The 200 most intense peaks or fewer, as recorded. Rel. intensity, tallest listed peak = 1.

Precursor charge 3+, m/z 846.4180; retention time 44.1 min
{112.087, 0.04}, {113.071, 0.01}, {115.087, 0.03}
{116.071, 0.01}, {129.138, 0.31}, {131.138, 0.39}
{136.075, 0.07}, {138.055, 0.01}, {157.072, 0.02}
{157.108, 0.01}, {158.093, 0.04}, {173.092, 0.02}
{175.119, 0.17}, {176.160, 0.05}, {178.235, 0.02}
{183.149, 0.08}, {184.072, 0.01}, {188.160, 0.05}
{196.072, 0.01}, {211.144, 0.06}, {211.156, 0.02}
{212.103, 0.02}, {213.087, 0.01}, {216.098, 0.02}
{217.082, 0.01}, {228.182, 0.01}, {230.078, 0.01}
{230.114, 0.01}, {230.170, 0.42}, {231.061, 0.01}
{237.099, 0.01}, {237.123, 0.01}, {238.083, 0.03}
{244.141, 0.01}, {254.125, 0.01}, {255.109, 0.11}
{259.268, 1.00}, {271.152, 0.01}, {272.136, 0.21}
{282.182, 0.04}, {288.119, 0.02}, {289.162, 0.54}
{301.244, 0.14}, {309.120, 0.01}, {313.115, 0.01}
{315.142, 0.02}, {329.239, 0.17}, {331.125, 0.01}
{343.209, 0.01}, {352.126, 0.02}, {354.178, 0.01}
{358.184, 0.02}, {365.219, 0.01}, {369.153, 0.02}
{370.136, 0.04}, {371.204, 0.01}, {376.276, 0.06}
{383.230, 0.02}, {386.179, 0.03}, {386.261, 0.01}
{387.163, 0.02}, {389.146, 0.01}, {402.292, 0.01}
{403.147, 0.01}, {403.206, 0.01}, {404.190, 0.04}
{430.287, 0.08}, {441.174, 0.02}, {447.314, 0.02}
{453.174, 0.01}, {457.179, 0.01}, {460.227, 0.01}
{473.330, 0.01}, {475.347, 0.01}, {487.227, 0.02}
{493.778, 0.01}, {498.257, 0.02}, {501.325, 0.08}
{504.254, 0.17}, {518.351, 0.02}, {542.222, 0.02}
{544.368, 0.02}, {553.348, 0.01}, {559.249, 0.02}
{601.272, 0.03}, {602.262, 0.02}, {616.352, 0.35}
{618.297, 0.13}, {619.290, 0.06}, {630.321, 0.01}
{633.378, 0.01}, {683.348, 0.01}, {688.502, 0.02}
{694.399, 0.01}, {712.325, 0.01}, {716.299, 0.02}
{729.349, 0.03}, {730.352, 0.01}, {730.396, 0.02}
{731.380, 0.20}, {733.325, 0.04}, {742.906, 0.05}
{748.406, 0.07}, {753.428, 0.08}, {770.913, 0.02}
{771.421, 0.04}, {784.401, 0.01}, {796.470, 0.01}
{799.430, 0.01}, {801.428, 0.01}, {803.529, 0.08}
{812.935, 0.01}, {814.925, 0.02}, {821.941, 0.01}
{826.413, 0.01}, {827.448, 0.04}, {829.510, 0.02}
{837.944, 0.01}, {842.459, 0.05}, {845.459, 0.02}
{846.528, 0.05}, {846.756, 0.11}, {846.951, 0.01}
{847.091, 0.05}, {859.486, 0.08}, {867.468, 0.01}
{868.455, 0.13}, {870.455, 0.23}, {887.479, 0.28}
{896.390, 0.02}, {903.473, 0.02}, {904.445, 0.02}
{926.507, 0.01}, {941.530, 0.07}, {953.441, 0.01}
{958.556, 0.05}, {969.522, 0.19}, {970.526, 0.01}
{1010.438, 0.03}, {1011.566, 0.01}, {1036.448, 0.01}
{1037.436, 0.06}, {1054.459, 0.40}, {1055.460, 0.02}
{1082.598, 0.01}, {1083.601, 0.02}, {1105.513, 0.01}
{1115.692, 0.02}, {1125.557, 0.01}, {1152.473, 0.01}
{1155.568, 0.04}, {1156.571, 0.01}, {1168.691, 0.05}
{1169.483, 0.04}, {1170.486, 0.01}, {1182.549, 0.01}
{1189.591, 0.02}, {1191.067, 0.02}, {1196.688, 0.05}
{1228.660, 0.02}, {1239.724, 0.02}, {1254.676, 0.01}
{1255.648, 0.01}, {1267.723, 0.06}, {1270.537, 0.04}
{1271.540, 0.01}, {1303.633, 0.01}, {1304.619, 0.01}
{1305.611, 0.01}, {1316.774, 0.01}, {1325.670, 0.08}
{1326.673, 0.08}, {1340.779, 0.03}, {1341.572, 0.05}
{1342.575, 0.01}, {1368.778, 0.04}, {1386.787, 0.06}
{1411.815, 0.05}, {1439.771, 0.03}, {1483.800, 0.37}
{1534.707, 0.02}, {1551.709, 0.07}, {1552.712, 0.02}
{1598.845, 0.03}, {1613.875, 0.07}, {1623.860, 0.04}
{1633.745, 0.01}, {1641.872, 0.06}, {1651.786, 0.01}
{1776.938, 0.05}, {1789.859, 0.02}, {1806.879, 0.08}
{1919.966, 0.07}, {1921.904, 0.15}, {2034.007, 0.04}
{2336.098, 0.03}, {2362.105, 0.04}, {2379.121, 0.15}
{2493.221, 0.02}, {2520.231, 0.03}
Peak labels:
175.119	y1 +R
289.162	y2 +N
404.190	y3 +N[Deamidated]
733.325	y6 +NNT
896.390	y7 +Y
1054.459	y9 +GT
1169.483	y10 +D
1270.537	y11 +T
1341.572	y12 +A
1551.709	y14 +PL
1806.879	y16 +RV
1921.904	y17 +D
329.239	b1 +[TMT6plex]-V
430.287	b2 +T
501.325	b3 +A
616.352	b4 +D
731.380	b5 +D
887.479	b6 +R
493.778	b7++ +V
1083.601	b8 +P
1196.688	b9 +L
1267.723	b10 +A
1368.778	b11 +T
1483.800	b12 +D
770.913	b13++ +G
1641.872	b14 +T
157.108	y1-H2O
158.093	y1-NH3
271.152	y2-H2O
272.136	y2-NH3
386.179	y3-H2O
387.163	y3-NH3
487.227	y4-H2O
601.272	y5-H2O
716.299	y6-NH3
1036.448	y9-H2O
1037.436	y9-NH3
1633.745	y15-NH3
1789.859	y16-NH3
870.455	b6-NH3
969.522	b7-NH3
1623.860	b14-H2O
301.244	a1
402.292	a2
473.330	a3
859.486	a6
1168.691	a9
1239.724	a10
1340.779	a11
1613.875	a14
173.092	int(TA)
183.149	int(PL-CO)
211.144	int(PL)
216.098	int(NT)
217.082	int(TD)
230.078	int(N[Deamidated]N)
231.061	int(DD)
282.182	int(PLA)
288.119	int(TAD)
313.115	int(NTN[Deamidated]-H2O)
331.125	int(NTN[Deamidated])
371.204	int(DRV)
383.230	int(PLAT)
403.147	int(TADD)
498.257	int(PLATD)
112.087	Imm-R-NH3
136.075	Imm-Y
230.170	tag ion
129.138	tag reporter
131.138	tag reporter
970.526	b7-NH3 isotope
1055.460	y9 isotope
1170.486	y10 isotope
1271.540	y11 isotope
1342.575	y12 isotope
1552.712	y14 isotope
Match: [TMT6plex]-VTADDRVPLATDGTYNNTN[Deamidated]NR
Chance of being right: 0.55
Lower-ranked matches: [TMT6plex]-VTADDRVPLATDGTYN[Deamidated]NTNNR (prob. 0.40)
These differ only in where the modification sits.
Neutral mass: 2536.232 Da

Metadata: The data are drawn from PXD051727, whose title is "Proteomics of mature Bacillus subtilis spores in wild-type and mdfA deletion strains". Source organism: Bacillus subtilis PY79. Sample details: strain: PY79; material: mature spores; extract: high pH reversed-phase peptide fraction; fraction: 1. The enzyme used for digestion was trypsin. Data were collected on Orbitrap Fusion.